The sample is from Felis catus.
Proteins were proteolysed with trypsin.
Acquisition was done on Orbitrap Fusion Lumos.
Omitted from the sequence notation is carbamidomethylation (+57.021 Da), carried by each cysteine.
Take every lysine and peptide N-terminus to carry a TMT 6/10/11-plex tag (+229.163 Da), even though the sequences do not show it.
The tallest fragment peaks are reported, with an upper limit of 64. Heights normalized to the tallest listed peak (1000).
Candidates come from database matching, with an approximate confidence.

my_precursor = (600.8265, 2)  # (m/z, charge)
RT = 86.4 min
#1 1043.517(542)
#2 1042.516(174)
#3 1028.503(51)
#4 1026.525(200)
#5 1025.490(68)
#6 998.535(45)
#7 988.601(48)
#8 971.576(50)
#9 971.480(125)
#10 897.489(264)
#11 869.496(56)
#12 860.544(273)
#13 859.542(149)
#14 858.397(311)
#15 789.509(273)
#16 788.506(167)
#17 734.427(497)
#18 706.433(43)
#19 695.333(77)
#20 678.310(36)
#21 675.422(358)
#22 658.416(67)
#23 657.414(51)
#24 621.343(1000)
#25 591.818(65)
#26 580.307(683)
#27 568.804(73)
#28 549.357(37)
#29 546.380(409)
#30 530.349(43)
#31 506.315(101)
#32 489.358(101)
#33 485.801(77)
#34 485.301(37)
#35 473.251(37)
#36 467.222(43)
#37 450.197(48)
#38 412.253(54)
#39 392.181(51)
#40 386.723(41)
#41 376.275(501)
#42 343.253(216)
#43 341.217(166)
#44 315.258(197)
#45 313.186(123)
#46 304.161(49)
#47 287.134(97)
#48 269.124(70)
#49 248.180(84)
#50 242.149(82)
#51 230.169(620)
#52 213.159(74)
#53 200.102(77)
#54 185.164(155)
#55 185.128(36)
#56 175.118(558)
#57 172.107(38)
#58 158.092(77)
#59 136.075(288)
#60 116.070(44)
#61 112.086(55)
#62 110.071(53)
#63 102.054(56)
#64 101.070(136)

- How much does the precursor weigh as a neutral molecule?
  That works out to 1199.638 Da: (m/z − 1.00728) × 2.

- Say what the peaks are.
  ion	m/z
y1 +R	175.12
y2 +E	304.16
y3 +Y	467.22
y4 +L	580.31
y5 +D	695.33
y6 +Y	858.40
b1 +I	343.25
b2 +Y	506.32
b3 +D	621.34
b4 +L	734.43
b5 +Y	897.49
b6 +E	1026.53
y1-NH3	158.09
y2-NH3	287.13
y3-NH3	450.20
y5-NH3	678.31
a1	315.26
a4	706.43
a5	869.50
a6	998.54
parent-H2O++	591.82
internal YDL	392.18
E immonium	102.05
R-NH3 immonium	112.09
Y immonium	136.08
tag ion	230.17

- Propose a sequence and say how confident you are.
  IYDLYER
Probability: 99%

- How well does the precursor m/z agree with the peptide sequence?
  Calculation gives m/z 600.8267, hence an error of -0.4 ppm.

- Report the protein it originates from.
  Uncharacterized protein (RNASEK, A0ABI7Z8G7), residues 31 to 37.